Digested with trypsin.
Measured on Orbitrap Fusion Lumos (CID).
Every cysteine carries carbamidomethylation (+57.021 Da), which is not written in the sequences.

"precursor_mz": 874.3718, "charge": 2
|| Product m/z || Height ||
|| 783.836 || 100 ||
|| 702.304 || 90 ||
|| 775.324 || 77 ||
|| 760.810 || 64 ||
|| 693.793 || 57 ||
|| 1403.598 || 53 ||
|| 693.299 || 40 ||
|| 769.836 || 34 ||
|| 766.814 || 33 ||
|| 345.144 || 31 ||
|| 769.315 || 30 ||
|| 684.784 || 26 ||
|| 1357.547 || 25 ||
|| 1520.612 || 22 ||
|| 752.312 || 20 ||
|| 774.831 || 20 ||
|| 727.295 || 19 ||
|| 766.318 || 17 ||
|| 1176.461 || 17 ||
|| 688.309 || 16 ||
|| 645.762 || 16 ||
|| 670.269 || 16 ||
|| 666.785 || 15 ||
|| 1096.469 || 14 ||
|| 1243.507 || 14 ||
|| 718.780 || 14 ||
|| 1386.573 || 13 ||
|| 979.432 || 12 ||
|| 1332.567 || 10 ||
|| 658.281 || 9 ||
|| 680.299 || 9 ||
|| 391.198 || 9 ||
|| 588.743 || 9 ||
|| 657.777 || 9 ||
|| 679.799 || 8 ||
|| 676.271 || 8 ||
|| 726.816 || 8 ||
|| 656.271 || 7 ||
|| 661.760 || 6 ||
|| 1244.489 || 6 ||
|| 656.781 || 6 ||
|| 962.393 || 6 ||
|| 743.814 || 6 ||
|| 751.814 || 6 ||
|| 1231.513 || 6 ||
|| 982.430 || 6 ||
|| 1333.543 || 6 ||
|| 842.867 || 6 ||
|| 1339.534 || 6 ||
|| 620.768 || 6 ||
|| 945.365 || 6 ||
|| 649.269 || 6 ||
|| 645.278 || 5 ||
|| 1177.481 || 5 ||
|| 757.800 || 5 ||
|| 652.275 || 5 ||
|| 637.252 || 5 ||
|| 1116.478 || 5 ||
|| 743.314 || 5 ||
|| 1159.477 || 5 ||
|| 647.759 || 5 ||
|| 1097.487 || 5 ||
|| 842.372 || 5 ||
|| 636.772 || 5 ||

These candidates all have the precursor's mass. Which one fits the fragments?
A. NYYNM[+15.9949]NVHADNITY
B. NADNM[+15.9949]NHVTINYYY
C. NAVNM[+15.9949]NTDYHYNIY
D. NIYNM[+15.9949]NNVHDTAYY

D = NIYNM[+15.9949]NNVHDTAYY.

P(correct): 99%
Fragment ions:
| m/z | ion |
|---|---|
| 345.144 | y2 |
| 769.315 | y6 |
| 982.430 | y8 |
| 1096.469 | y9 |
| 1243.507 | y10 |
| 1357.547 | y11 |
| 1520.612 | y12 |
| 760.810 | y12^2 |
| 391.198 | b3 |
| 652.275 | b5 |
| 766.318 | b6 |
| 979.432 | b8 |
| 1231.513 | b10 |
| 1332.567 | b11 |
| 666.785 | b11^2 |
| 1403.598 | b12 |
| 702.304 | b12^2 |
| 783.836 | b13^2 |
| 1339.534 | y11-H2O |
| 670.269 | y11-H2O^2 |
| 657.777 | b11-H2O^2 |
| 1386.573 | b12-NH3 |
| 693.299 | b12-H2O^2 |
| 693.793 | b12-NH3^2 |
| 774.831 | b13-H2O^2 |
| 775.324 | b13-NH3^2 |
| 842.372 | prec-CH4SO^2 |
| 658.281 | b11-H2O^2 13C |
| 842.867 | prec-CH4SO^2 13C |